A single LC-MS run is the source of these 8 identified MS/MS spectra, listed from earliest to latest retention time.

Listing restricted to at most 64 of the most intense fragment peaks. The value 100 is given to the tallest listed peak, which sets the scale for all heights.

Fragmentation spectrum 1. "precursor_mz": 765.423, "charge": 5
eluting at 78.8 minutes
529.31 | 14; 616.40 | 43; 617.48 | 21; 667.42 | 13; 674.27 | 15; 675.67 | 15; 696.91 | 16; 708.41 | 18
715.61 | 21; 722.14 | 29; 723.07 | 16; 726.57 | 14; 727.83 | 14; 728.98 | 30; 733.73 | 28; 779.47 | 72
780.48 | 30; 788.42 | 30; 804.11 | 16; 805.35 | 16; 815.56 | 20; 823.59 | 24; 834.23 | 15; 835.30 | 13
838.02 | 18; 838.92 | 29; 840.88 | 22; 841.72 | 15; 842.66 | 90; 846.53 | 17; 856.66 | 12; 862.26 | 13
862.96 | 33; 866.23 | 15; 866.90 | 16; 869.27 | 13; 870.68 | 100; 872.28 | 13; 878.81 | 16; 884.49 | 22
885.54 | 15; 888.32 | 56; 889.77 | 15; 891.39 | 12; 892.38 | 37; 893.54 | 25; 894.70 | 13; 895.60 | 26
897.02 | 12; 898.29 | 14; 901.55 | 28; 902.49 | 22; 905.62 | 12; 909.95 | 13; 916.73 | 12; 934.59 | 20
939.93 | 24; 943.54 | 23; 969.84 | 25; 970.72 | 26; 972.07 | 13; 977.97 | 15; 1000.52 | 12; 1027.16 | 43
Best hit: DTKISELKEKIQTQQNYEVERQKLIYSGRILA selected as M+1 - 0.85
Modified residues: none
Formula: C168H281N47O54
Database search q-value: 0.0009
Fragment ions:
| m/z | ion |
|---|---|
| 779.47 | y7 |
| 888.32 | y15(2+) |
| 616.40 | y6 |
| 892.38 | y8 |
| 780.48 | y7 isotope |
| 893.54 | y8 isotope |
| 617.48 | y6 isotope |
| 674.27 | b6 |
| 529.31 | y5 |

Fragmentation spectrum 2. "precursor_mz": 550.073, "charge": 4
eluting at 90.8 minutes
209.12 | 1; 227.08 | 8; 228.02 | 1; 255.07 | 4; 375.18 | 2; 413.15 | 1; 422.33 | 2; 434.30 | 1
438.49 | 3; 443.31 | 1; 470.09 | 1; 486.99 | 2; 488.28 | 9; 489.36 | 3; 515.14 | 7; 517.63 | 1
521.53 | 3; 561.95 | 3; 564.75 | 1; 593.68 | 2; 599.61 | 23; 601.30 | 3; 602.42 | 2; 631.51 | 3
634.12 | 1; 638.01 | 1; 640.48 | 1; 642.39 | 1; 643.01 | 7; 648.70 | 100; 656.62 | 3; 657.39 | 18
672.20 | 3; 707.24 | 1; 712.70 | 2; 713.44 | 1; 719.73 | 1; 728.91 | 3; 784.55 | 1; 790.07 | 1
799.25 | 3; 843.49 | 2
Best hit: [Delta:H(2)C(2)]-DLFIRITPDKENKILSIR - 0.85
Modified residues: an acetaldehyde adduct on the N-terminus
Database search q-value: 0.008
Fragment ions:
| m/z | ion |
|---|---|
| 648.70 | y16(3+) |
| 599.61 | y15(3+) or y10-H2O(2+) |
| 488.28 | y4 |
| 227.08 | a2 |
| 515.14 | b4 |
| 255.07 | b2 |
| 601.30 | y5 |
| 489.36 | y4 isotope |
| 843.49 | y7 |

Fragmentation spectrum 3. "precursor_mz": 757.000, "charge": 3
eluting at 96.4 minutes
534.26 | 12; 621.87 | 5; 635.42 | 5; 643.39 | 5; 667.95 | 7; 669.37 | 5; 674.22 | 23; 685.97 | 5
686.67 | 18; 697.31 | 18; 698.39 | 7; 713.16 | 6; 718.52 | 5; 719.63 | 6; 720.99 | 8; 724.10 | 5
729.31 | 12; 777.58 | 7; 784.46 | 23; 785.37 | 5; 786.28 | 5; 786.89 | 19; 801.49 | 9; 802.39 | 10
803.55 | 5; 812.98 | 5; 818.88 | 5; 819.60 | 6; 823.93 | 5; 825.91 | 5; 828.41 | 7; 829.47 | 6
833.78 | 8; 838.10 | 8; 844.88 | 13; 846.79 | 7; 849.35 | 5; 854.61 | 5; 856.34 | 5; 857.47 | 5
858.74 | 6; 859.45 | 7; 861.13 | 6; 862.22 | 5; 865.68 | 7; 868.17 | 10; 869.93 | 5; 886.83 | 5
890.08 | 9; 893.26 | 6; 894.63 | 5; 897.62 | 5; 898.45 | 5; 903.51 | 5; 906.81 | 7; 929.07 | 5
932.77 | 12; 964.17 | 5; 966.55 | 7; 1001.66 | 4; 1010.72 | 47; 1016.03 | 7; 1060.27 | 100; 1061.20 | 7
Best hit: DEC[Carbamidomethyl]ERLYFEELSYERVM selected as M+1 - 0.90
Modified residues: carbamidomethylation on C3
Formula: C98H146N24O34S2
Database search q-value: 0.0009
Fragment ions:
| m/z | ion |
|---|---|
| 1060.27 | b16(2+) |
| 1010.72 | b15(2+) |
| 784.46 | y6 |
| 674.22 | b15(3+) |
| 697.31 | y5 |
| 686.67 | b10(2+) |
| 932.77 | y14(2+) or b14(2+) |
| 534.26 | y4 or b4 |
| 868.17 | y13(2+) or b13(2+) |
| 966.55 | b7 |
| 698.39 | y5 isotope |
| 897.62 | y7 |

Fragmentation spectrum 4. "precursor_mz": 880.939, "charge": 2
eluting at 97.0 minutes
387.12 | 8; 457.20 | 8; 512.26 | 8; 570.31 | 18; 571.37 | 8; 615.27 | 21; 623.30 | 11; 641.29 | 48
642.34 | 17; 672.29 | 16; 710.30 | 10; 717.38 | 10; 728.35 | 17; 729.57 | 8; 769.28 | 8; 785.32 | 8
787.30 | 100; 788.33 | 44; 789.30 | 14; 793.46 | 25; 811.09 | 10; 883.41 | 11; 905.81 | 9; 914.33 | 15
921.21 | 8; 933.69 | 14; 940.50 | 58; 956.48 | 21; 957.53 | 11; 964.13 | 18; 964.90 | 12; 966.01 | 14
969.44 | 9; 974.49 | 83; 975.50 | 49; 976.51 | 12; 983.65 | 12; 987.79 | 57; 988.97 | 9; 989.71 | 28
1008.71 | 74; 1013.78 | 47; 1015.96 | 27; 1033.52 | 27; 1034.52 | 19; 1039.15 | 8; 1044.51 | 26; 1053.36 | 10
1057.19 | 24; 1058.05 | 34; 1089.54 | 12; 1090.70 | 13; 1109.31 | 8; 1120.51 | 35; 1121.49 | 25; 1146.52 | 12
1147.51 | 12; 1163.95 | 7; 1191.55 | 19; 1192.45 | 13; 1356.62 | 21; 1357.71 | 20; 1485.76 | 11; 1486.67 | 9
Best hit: DAAKALASFVN[Deamidated]GPIEEQ - 0.99
Modified residues: deamidation on N11
Formula: C77H121N19O28
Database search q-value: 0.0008
Fragment ions:
| m/z | ion |
|---|---|
| 787.30 | y7 |
| 974.49 | b10 |
| 975.50 | b10 isotope |
| 641.29 | b7 |
| 788.33 | y7 isotope |
| 1120.51 | y10 |
| 1033.52 | y9 |
| 1121.49 | y10 isotope |
| 1356.62 | b14 |
| 956.48 | b10-H2O |
| 615.27 | y5 |
| 1357.71 | b14 isotope |
| 1034.52 | y9 isotope |
| 1191.55 | y11 |
| 570.31 | b6 |
| 728.35 | b8 |
| 642.34 | b7 isotope |
| 672.29 | y6 |
| 1192.45 | y11 isotope |
| 1089.54 | b11 |
| 1146.52 | b12 |
| 957.53 | b10-H2O isotope |
| 1485.76 | b15 |
| 623.30 | b7-H2O |
| 710.30 | b8-H2O |
| 1486.67 | b15 isotope |
| 769.28 | y7-H2O |
| 571.37 | b6 isotope |
| 387.12 | y3-H2O |
| 457.20 | b5 |

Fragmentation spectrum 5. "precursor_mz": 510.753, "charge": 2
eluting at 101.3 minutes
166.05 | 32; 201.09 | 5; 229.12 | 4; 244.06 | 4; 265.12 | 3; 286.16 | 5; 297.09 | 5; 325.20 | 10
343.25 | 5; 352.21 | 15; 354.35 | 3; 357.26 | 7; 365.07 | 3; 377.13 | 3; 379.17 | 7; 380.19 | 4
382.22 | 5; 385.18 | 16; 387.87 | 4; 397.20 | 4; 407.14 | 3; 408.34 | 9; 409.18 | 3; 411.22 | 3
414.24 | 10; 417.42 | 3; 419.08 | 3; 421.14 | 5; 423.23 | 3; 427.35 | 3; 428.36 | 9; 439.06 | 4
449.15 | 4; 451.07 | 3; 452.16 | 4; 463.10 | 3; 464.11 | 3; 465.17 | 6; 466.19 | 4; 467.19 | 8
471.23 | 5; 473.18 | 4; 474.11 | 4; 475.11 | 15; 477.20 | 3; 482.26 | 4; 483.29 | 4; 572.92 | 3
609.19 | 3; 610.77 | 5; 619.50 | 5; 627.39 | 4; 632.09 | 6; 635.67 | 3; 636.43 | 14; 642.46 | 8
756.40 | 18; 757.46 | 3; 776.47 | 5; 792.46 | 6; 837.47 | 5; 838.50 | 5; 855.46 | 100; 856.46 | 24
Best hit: DIGVGAQ[Deamidated]NVF - 0.90 or DIGVGAQN[Deamidated]VF - 0.05
The fragments leave the site open.
Modified residues: deamidation on Q7
Formula: C45H69N11O16
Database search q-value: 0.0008
Fragment ions (top candidate):
| m/z | ion |
|---|---|
| 855.46 | b9 |
| 166.05 | y1 |
| 856.46 | b9 isotope |
| 756.40 | b8 |
| 385.18 | b4 |
| 636.43 | y6 |
| 414.24 | a5 |
| 642.46 | b7 |
| 357.26 | a4 |
| 379.17 | y3 |
| 792.46 | y8 |
| 838.50 | b9-NH3 |
| 201.09 | a2 |
| 286.16 | b3 |
| 837.47 | b9-H2O |
| 229.12 | b2 |
| 757.46 | b8 isotope |
| 265.12 | y2 |

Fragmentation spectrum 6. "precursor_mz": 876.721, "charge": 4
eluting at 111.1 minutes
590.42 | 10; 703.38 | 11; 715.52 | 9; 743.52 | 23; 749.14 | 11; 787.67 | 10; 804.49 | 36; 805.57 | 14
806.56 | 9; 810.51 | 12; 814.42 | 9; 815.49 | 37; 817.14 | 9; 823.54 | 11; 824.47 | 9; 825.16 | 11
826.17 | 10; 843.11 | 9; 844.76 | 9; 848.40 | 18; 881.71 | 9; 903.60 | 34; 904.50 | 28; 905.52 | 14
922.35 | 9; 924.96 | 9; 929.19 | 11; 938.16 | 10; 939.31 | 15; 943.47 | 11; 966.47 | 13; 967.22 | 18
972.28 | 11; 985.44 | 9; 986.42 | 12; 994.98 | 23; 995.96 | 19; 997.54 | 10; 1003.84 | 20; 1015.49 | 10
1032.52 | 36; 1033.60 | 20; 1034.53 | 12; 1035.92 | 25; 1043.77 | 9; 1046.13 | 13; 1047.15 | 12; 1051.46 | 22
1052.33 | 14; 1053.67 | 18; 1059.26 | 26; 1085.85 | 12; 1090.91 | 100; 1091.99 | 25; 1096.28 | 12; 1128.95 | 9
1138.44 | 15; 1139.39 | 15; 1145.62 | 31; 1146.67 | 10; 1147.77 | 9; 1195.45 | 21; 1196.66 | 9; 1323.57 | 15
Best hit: DEERTC[Carbamidomethyl]IFSGKPNIDILKQIIEVTLSREKA selected as M+1 - 0.99
Modified residues: carbamidomethylation on C6
Formula: C152H256N42O50S
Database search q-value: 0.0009
Fragment ions:
| m/z | ion |
|---|---|
| 1090.91 | y19(2+) |
| 804.49 | y7 |
| 1032.52 | y9 |
| 903.60 | y8 |
| 1145.62 | y10 |
| 1059.26 | b18(2+) |
| 994.98 | b17(2+) |
| 1051.46 | b8 |
| 1195.45 | b10 |
| 1033.60 | y9 isotope |
| 1323.57 | b11 |
| 1138.44 | b9 |
| 1052.33 | b8 isotope |
| 805.57 | y7 isotope |
| 703.38 | y6 |
| 590.42 | y5 |
| 1015.49 | y9-NH3 |
| 1146.67 | y10 isotope |

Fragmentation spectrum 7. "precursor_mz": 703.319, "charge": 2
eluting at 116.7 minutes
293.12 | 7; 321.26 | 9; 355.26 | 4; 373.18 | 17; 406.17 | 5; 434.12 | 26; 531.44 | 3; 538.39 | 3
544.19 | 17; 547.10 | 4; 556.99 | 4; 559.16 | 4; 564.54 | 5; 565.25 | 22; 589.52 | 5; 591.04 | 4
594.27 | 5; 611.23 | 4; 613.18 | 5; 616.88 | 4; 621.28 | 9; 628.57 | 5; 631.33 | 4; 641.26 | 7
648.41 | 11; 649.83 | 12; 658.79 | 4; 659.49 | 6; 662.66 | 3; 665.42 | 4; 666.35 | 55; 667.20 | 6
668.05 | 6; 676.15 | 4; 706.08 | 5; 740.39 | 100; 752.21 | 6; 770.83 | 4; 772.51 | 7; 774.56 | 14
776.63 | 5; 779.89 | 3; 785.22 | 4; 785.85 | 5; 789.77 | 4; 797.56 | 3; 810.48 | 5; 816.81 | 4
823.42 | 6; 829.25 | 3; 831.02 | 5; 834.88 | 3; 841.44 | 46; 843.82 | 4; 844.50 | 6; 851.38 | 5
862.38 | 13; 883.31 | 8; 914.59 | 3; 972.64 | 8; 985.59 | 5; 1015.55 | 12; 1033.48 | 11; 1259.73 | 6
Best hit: [Acetyl]-DYLMTPVGNPEGA - 0.90
Modified residues: acetylation on the N-terminus
Formula: C61H92N14O22S
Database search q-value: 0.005
Fragment ions:
| m/z | ion |
|---|---|
| 740.39 | y8 |
| 666.35 | b5 |
| 841.44 | y9 |
| 434.12 | b3 |
| 565.25 | b4 |
| 544.19 | y6 |
| 373.18 | y4 |
| 862.38 | b7 |
| 1015.55 | b9-H2O |
| 1033.48 | b9 |
| 648.41 | b5-H2O |
| 321.26 | b2 |
| 293.12 | a2 |
| 667.20 | b5 isotope |
| 823.42 | y9-H2O |
| 1259.73 | b11 |
| 844.50 | b7-H2O |
| 406.17 | a3 |
| 355.26 | y4-H2O |

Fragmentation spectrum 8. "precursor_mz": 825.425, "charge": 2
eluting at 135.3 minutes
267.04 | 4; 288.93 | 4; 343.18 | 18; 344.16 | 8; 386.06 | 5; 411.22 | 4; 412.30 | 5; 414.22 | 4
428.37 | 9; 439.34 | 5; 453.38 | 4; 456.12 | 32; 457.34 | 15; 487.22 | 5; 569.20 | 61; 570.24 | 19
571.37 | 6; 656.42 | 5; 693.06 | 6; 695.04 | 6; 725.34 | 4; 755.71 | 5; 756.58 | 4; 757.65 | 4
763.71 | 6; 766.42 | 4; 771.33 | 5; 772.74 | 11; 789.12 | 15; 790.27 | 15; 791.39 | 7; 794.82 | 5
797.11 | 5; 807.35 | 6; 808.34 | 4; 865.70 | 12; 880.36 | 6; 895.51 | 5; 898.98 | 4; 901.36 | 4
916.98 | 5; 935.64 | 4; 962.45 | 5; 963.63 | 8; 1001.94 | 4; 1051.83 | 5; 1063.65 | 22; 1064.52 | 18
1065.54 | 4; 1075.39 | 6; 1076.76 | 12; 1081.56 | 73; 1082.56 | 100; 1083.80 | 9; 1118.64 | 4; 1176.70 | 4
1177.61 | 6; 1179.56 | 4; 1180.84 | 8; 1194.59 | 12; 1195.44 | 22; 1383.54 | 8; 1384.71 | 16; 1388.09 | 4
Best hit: [Acetyl]-DANIIPVETALGFFT - 0.90
Modified residues: acetylation on the N-terminus
Formula: C77H116N16O24
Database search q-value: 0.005
Fragment ions:
| m/z | ion |
|---|---|
| 1081.56 | y10 |
| 569.20 | b5 |
| 456.12 | b4 |
| 570.24 | b5 isotope |
| 343.18 | b3 |
| 1194.59 | y11 |
| 1383.54 | b13 |
| 1179.56 | b11 |
| 414.22 | y3 |
| 267.04 | y2 |

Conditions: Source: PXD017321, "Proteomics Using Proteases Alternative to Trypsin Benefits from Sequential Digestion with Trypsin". The sample under study is from Schizosaccharomyces pombe OY26. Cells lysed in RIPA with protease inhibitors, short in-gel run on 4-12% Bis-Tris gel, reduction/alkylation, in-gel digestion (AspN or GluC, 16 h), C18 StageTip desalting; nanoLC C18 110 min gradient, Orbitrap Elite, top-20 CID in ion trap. Sample conditions: strain: oy26; material: whole cell lysate; extract: in-gel digest with AspN. Proteins were proteolysed with Asp-N. Setup: LTQ Orbitrap Elite, CID. Fragment tolerance: 0.5 m/z.